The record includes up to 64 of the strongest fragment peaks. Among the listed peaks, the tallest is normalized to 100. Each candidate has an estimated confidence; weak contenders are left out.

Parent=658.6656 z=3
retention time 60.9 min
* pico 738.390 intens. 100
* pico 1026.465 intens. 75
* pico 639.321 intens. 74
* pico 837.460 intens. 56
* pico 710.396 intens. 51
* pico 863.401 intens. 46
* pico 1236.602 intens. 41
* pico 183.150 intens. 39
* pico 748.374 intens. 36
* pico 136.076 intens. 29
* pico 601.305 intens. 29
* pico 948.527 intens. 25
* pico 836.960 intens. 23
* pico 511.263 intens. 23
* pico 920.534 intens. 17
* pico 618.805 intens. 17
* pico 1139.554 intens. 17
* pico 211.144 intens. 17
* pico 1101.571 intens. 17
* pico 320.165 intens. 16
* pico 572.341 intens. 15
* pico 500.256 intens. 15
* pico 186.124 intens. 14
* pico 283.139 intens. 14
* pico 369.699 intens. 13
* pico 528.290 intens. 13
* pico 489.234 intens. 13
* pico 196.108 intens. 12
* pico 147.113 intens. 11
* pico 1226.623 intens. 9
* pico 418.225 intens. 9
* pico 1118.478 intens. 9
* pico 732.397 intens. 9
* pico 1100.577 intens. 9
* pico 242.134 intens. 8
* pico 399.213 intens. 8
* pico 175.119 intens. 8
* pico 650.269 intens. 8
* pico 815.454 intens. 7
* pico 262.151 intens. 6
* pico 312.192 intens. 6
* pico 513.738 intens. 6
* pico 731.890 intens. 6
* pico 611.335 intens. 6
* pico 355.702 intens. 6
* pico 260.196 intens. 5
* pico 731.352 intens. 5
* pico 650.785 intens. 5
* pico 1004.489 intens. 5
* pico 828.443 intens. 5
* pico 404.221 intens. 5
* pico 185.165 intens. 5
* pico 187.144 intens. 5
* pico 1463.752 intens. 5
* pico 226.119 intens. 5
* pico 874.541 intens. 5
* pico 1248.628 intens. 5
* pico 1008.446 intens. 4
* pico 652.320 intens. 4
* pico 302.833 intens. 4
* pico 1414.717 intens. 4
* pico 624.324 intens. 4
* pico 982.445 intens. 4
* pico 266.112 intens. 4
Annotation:
m/z 175.119: y1 +R
m/z 262.151: y2 +S
m/z 399.213: y3 +H
m/z 500.256: y4 +T
m/z 601.305: y5 +T
m/z 748.374: y6 +F
m/z 863.401: y7 +D
m/z 1026.465: y8 +Y
m/z 513.738: y8++
m/z 1139.554: y9 +I
m/z 1236.602: y10 +P
m/z 618.805: y10++
m/z 511.263: b5
m/z 639.321: b6 +Q
m/z 320.165: b6++
m/z 738.390: b7 +V
m/z 369.699: b7++
m/z 418.225: b8++ +P
m/z 948.527: b9 +I
m/z 1226.623: b11 +YD
m/z 731.352: y6-NH3
m/z 1008.446: y8-H2O
m/z 710.396: a7
m/z 920.534: a9
m/z 183.150: internal PI-CO
m/z 211.144: internal PI
m/z 489.234: internal PIYD
m/z 136.076: imm Y
Proposed sequence: [Gln->pyro-Glu]-QGRSVQVPIYDFTTHSR - 99%
Chemical formula: C87H132N26O27
Theoretical neutral mass: 1972.9755 Da
Bond coverage: 12 of 16
Protein: Uridine-cytidine kinase-like 1 (Uckl1, Q91YL3)
Protein positions: 174-190
Species: Mus musculus
Observed mass: 1972.975 Da
Order taken from the database: Q1-V5

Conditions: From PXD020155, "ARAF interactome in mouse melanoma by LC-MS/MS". Species of origin: Mus musculus. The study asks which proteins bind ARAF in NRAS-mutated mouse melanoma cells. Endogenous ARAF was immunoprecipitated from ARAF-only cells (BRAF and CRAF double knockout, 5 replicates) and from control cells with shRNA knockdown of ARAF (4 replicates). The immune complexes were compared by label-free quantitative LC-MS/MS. Recorded for this sample: strain: NRAS-mutated mouse melanoma cells; material: cultured melanoma cells; medium: HAM F-12 with 10% fetal bovine serum; extract: anti-ARAF immunoprecipitation, on-bead tryptic digest. Proteolytic enzyme: trypsin. Data were collected with HCD fragmentation on Q Exactive HF-X.